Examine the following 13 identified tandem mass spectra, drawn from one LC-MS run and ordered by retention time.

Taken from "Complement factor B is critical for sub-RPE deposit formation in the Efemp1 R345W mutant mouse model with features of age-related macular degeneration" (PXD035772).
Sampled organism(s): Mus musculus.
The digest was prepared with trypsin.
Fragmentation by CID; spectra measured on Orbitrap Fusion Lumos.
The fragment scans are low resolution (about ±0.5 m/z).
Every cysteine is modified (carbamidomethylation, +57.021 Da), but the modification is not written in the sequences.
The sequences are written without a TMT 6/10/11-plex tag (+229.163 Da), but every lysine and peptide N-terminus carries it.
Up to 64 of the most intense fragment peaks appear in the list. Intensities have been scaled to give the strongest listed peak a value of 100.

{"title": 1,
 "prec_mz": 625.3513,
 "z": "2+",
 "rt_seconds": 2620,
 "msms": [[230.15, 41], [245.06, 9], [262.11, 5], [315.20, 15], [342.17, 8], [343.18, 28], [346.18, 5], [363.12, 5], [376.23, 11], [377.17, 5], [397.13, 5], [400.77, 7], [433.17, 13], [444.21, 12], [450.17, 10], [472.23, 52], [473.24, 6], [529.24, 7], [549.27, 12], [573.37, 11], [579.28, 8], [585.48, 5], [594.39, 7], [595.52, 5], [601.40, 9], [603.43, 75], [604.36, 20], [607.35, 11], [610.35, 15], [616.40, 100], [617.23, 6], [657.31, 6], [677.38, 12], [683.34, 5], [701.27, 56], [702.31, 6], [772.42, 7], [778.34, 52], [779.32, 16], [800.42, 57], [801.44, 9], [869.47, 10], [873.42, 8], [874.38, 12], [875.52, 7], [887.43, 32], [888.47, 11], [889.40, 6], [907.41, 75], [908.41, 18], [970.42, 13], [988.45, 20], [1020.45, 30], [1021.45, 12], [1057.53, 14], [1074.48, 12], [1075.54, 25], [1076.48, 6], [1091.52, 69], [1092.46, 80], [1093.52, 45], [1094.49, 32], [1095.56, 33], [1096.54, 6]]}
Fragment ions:
ion	m/z
parent-H2O²⁺	616.40
y8	907.41
b5	800.42
b4	701.27
b2	472.23
y7	778.34
b6	887.43
b1	343.18
b8	1075.54
b7	988.45
y8+i	908.41
y7+i	779.32
a1	315.20
b8-H2O	1057.53
b7-H2O	970.42
y4-NH3	433.17
y5	549.27
y6	677.38
a2	444.21
b6+i	888.47
b3	573.37
y4	450.17
b6-H2O	869.47
b5+i	801.44
y2-NH3	245.06
a5	772.42
b4+i	702.31
b8+i	1076.48
b2+i	473.24
y3-NH3	346.18
y3	363.12
b4-H2O	683.34
y2	262.11
Call: LETQVSTSR
Assignment confidence: 0.99
Matched intensity: 55%

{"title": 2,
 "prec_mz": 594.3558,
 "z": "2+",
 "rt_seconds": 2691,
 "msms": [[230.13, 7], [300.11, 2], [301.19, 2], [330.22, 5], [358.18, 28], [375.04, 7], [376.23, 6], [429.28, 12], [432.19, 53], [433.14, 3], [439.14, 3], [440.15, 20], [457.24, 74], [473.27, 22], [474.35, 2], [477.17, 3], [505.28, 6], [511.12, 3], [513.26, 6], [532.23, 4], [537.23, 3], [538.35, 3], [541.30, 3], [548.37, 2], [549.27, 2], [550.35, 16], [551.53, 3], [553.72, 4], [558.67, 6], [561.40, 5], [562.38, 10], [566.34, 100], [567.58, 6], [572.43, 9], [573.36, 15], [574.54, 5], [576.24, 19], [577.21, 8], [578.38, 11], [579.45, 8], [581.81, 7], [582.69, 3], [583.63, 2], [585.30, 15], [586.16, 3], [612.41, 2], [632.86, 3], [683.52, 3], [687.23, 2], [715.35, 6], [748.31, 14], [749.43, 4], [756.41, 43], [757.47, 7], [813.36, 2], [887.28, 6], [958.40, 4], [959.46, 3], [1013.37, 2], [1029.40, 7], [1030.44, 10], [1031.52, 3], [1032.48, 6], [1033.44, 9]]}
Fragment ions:
ion	m/z
b2	432.19
y5	756.41
y1-H2O	358.18
y2	473.27
parent-H2O²⁺	585.30
y3	572.43
y5+i	757.47
b5	715.35
b3-H2O	511.12
b2+i	433.14
y2+i	474.35
Call: SDPSVPK
Assignment confidence: 0.95
Matched intensity: 28%

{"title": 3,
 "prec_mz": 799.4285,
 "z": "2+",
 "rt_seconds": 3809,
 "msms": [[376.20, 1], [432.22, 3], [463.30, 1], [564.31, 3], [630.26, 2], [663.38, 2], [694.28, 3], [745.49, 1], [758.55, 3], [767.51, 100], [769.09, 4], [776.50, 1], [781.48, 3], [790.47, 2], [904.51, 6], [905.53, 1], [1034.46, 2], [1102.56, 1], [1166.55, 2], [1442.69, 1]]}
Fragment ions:
ion	m/z
y6	904.51
b4	694.28
y5-H2O	758.55
y3	564.31
b2	432.22
y4	663.38
y8	1166.55
b7	1034.46
y2	463.30
y6+i	905.53
y1	376.20
y5	776.50
Call: SDM[Oxidation]DQIVTSK
Assignment confidence: 0.99
Matched intensity: 20%

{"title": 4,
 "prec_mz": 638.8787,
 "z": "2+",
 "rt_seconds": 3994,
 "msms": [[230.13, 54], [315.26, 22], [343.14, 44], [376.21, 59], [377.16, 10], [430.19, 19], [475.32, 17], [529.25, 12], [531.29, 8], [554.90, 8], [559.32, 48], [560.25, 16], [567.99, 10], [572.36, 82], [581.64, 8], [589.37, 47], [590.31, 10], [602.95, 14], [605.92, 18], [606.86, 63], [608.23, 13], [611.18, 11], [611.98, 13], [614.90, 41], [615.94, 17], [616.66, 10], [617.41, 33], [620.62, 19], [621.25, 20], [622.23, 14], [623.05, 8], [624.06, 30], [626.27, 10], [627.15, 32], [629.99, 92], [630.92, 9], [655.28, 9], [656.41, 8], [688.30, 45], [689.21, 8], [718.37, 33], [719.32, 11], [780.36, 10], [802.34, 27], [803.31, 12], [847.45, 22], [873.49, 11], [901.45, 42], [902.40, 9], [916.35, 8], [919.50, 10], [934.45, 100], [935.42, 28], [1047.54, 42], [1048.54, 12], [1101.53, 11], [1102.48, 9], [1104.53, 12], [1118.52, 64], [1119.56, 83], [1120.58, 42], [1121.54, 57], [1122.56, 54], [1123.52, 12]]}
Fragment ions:
ion	m/z
y6	934.45
parent-H2O²⁺	629.99
y1	376.21
b3	559.32
y3	589.37
b4	688.30
b1	343.14
b6	901.45
y4	718.37
y6+i	935.42
b5	802.34
y5	847.45
a1	315.26
b2	430.19
y2	475.32
b3+i	560.25
b5+i	803.31
a6	873.49
y4+i	719.32
y3+i	590.31
y1+i	377.16
b6+i	902.40
b4+i	689.21
a3	531.29
Call: LSEENVK
Assignment confidence: 0.99
Matched intensity: 43%

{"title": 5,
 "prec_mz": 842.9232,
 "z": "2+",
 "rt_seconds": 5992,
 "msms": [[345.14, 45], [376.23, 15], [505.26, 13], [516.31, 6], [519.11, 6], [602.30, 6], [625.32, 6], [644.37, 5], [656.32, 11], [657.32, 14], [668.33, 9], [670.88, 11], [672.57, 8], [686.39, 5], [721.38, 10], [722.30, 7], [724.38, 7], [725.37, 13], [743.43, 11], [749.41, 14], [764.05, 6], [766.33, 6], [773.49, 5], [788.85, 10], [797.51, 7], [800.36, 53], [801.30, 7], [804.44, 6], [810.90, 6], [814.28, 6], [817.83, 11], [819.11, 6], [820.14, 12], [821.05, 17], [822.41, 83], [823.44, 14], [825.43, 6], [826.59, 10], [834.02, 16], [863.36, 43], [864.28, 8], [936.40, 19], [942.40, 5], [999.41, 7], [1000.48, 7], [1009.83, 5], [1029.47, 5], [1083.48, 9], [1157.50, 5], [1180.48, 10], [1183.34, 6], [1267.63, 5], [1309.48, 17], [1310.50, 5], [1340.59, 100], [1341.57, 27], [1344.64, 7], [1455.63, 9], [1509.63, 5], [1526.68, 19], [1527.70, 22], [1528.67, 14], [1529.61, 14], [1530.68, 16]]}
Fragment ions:
ion	m/z
y9	1340.59
y5	822.41
b1	345.14
b5	863.36
y9+i	1341.57
y6	936.40
b9	1309.48
parent-H2O²⁺	834.02
y1	376.23
y5+i	823.44
b4	749.41
y2	505.26
y4	725.37
y9²⁺	670.88
a4	721.38
b8	1180.48
y7	1083.48
y3	668.33
b5+i	864.28
b7-H2O	999.41
y5-H2O	804.44
b3	602.30
b9+i	1310.50
b6-H2O	942.40
Call: DPCFNPGYEK
Assignment confidence: 0.99
Matched intensity: 56%

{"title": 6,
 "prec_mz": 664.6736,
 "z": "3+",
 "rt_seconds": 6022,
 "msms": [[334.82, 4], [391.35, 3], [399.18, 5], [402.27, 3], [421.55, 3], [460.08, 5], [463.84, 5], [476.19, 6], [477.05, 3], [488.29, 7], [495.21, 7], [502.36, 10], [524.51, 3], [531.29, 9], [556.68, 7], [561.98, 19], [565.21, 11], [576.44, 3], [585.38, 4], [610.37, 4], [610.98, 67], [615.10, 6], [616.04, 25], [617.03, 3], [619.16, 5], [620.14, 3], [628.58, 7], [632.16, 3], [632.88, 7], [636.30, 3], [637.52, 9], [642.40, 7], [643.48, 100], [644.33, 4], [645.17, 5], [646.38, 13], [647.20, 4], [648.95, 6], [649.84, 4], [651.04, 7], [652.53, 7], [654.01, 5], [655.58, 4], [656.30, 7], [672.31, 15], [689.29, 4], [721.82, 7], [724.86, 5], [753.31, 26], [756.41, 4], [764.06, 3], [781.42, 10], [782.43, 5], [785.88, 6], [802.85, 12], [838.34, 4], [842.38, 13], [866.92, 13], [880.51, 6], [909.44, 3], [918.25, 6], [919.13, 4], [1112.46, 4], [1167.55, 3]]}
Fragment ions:
ion	m/z
b3	565.21
y6	781.42
y4	531.29
y7	880.51
y6+i	782.43
b8	1112.46
y3	402.27
y10	1167.55
Call: TSM[Oxidation]PYTDAVIHEVQR
Assignment confidence: 0.90
Matched intensity: 9%

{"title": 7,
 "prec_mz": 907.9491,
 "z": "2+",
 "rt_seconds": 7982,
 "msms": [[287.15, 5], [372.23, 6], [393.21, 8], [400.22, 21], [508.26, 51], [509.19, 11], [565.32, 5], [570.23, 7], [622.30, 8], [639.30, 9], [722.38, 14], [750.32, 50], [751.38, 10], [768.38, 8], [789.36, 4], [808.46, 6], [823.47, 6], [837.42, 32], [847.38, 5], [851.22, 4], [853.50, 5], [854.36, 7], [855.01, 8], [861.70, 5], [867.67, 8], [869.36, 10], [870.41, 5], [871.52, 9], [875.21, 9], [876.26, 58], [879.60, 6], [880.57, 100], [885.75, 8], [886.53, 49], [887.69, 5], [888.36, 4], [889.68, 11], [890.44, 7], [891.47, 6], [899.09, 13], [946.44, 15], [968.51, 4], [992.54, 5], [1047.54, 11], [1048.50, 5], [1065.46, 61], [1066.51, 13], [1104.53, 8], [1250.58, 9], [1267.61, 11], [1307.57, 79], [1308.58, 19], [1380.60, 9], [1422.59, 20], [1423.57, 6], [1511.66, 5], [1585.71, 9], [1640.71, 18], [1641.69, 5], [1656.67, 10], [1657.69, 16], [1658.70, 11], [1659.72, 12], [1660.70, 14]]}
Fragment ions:
ion	m/z
y12	1307.57
y9	1065.46
b2	508.26
b5	750.32
y13	1422.59
y12+i	1308.58
b13	1640.71
b7	946.44
a5	722.38
y9+i	1066.51
parent-H2O²⁺	899.09
b2+i	509.19
b8	1047.54
b10	1267.61
b5+i	751.38
y7	869.36
b11	1380.60
y11	1250.58
b1	393.21
y6	768.38
b9	1104.53
b4	622.30
y13+i	1423.57
b13+i	1641.69
b6	847.38
b3	565.32
b12	1511.66
y7+i	870.41
y2-NH3	287.15
y7-H2O	851.22
y8	968.51
Call: YDGGQPVTGYLMER
Assignment confidence: 0.99
Matched intensity: 51%

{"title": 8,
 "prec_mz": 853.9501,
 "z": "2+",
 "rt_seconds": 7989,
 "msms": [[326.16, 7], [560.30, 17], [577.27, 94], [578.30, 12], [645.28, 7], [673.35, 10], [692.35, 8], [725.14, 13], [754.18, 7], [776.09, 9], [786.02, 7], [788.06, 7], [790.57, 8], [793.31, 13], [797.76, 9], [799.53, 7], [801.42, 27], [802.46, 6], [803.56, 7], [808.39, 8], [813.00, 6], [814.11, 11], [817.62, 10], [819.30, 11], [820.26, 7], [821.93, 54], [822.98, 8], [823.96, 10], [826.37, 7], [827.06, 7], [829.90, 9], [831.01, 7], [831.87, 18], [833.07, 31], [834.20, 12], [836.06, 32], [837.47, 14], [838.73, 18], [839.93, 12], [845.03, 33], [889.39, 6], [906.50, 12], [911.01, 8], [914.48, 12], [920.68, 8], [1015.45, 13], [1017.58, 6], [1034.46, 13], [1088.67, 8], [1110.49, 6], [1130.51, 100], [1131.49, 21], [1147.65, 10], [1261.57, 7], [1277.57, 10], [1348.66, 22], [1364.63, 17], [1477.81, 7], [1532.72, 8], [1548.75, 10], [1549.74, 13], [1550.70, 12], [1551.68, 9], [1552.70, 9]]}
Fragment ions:
ion	m/z
b8	1130.51
y5	577.27
parent-H2O²⁺	845.03
b5	801.42
y12	1348.66
b8+i	1131.49
b3	560.30
b10	1364.63
y7	793.31
b7	1015.45
y9	1034.46
y8	906.50
y5+i	578.30
b6	914.48
y10	1147.65
b9	1277.57
b4	673.35
b12	1532.72
y6	692.35
y3-NH3	326.16
a4	645.28
y11	1261.57
y8-NH3	889.39
b5+i	802.46
y9-NH3	1017.58
Call: ESNLQLTDFSPAR
Assignment confidence: 0.99
Matched intensity: 52%

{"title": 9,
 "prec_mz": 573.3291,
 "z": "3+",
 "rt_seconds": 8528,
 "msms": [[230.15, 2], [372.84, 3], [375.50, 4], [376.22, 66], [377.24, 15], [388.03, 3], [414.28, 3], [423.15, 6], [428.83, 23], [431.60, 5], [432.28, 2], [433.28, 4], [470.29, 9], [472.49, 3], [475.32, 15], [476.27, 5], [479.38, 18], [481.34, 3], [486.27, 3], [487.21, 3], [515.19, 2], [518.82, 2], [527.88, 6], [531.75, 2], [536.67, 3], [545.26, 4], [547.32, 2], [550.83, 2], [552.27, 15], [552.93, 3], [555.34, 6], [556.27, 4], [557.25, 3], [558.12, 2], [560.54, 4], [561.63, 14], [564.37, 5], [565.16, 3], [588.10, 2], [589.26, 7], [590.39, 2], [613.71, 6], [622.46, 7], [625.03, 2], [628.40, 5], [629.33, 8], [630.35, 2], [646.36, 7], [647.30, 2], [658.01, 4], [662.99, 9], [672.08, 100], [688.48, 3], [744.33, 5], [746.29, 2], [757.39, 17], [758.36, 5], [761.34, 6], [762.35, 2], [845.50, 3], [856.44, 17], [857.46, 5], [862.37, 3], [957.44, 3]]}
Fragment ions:
ion	m/z
b11²⁺	672.08
y1	376.22
b6²⁺	428.83
b7²⁺	479.38
b5	757.39
b6	856.44
y1+i	377.24
y2	475.32
b11-H2O²⁺	662.99
b7-H2O²⁺	470.29
y4-NH3	629.33
y4	646.36
y3	589.26
y5	761.34
y5-NH3	744.33
b5+i	758.36
b6+i	857.46
y2+i	476.27
y7²⁺	481.34
y6	862.37
b7	957.44
y4+i	647.30
y4-NH3+i	630.35
y3+i	590.39
y5+i	762.35
b3	515.19
Call: GDLLEVTDGNVK
Assignment confidence: 0.99
Matched intensity: 70%

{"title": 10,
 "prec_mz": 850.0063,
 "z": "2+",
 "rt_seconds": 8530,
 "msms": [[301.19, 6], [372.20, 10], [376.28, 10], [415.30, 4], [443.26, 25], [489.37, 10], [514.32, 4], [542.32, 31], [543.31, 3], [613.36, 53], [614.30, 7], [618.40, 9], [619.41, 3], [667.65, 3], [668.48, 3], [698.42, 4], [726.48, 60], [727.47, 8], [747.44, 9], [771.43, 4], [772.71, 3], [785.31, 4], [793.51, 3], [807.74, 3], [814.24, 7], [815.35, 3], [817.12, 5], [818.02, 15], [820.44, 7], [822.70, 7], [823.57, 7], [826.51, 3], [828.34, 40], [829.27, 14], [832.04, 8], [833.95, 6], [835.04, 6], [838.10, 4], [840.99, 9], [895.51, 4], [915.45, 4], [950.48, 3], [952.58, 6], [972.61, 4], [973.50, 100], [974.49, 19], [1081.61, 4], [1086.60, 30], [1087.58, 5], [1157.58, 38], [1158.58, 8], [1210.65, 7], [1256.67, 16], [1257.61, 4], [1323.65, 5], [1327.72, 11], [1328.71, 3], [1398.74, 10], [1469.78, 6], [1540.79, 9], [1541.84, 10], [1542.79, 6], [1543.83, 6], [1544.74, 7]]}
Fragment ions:
ion	m/z
y6	973.50
b6	726.48
b5	613.36
y8	1157.58
b4	542.32
y7	1086.60
b3	443.26
y6+i	974.49
y9	1256.67
y10	1327.72
b2	372.20
y1	376.28
y11	1398.74
y2	489.37
y4	747.44
parent-H2O²⁺	840.99
y3	618.40
b6+i	727.47
y8+i	1158.58
b5+i	614.30
b10	1210.65
b1	301.19
b8	952.58
b11	1323.65
y7+i	1087.58
b9	1081.61
a3	415.30
a4	514.32
y9+i	1257.61
a6	698.42
y3+i	619.41
y10+i	1328.71
b4+i	543.31
Call: AAAVALPEEELK
Assignment confidence: 0.99
Matched intensity: 71%

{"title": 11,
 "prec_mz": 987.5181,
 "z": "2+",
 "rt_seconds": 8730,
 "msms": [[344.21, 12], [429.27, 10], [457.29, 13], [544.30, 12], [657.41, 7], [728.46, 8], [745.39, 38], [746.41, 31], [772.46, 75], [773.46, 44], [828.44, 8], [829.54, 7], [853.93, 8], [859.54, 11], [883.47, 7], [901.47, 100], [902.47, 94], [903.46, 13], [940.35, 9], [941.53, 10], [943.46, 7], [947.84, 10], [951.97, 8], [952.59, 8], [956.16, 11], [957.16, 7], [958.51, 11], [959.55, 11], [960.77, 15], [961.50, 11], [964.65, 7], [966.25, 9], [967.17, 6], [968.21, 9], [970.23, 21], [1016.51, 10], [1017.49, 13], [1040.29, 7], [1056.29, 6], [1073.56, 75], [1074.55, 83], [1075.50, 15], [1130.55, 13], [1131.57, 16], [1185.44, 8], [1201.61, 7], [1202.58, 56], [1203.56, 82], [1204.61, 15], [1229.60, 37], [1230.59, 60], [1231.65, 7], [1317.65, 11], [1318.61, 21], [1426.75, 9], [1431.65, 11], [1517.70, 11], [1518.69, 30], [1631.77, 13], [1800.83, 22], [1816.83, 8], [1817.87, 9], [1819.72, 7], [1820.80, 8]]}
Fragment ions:
ion	m/z
y9	901.47
b8	1073.56
b5	772.46
y12	1202.58
b5+i	773.46
y7	745.39
b10	1229.60
b2	457.29
b9	1130.55
b3	544.30
b1	344.21
b7	958.51
y13	1317.65
y15	1517.70
b6	859.54
y10	1016.51
b7-NH3	941.53
a2	429.27
y7-NH3	728.46
y12-NH3	1185.44
a10	1201.61
y9-H2O	883.47
b4	657.41
Call: NISLDSVDGVPVASTDR
Assignment confidence: 0.99
Matched intensity: 44%

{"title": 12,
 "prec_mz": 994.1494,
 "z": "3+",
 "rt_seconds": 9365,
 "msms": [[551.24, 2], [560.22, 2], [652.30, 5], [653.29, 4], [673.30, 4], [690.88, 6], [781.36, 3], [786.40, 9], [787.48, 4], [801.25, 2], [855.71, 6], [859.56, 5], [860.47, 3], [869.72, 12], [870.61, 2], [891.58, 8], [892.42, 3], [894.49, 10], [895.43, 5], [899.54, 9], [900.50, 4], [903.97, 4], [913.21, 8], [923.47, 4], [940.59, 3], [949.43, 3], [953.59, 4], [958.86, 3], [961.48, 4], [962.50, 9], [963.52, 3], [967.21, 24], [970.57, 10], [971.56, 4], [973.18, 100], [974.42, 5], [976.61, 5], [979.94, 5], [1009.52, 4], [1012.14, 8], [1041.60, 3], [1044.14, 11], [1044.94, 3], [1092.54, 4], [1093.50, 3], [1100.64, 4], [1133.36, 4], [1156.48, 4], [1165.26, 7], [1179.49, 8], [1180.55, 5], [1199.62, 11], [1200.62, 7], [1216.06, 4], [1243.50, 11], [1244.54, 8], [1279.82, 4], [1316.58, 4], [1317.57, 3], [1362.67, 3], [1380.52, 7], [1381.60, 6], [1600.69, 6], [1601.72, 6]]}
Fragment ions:
ion	m/z
b14²⁺	869.72
b17²⁺	1044.14
b10	1199.62
y11	1243.50
y8	894.49
b7	970.57
b6	899.54
b5	786.40
y11+i	1244.54
y15²⁺	891.58
y12	1380.52
b10+i	1200.62
b13+i	1601.72
y12²⁺	690.88
y12+i	1381.60
b13	1600.69
y6	652.30
y8+i	895.43
b4	673.30
b5+i	787.48
b6+i	900.50
b7-NH3	953.59
b18²⁺	1100.64
y10	1156.48
b7+i	971.56
y7	781.36
y19²⁺	1041.60
y5	551.24
b3	560.22
Call: ENSLILAGGDCQLHSM[Oxidation]DLETGAFTR
Assignment confidence: 0.99
Matched intensity: 41%

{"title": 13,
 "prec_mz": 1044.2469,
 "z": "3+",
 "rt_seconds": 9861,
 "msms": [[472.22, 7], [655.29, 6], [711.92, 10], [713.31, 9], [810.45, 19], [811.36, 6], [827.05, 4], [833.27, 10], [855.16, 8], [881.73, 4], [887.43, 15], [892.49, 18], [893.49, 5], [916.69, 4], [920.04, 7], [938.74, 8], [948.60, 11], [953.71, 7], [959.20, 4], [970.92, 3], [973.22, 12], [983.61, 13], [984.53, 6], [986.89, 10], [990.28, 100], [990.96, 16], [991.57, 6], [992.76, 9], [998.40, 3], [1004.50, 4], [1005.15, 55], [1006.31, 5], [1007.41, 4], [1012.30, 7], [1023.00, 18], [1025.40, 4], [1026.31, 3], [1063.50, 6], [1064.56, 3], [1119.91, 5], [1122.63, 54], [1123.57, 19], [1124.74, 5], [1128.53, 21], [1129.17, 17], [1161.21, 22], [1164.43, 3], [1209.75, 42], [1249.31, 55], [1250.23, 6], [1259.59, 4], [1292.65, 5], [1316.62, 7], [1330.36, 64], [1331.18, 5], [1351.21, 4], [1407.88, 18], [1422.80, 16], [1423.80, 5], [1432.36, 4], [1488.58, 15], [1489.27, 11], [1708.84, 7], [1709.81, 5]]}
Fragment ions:
ion	m/z
b19²⁺	1005.15
b25-H2O²⁺	1249.31
y12	1122.63
b24²⁺	1209.75
b23²⁺	1161.21
y12+i	1123.57
y8	810.45
b13	1422.80
b8	983.61
b18²⁺	948.60
b13²⁺ or y15-NH3²⁺	711.92
y7	713.31
y18²⁺	855.16
b17²⁺	920.04
y18	1708.84
y8+i	811.36
b12²⁺	655.29
b8+i	984.53
y18+i	1709.81
b13+i	1423.80
y11	1025.40
Call: RPASTAGLPTAGLPTAM[Oxidation]GLPSGAPPGVATIR
Assignment confidence: 0.90
Matched intensity: 44%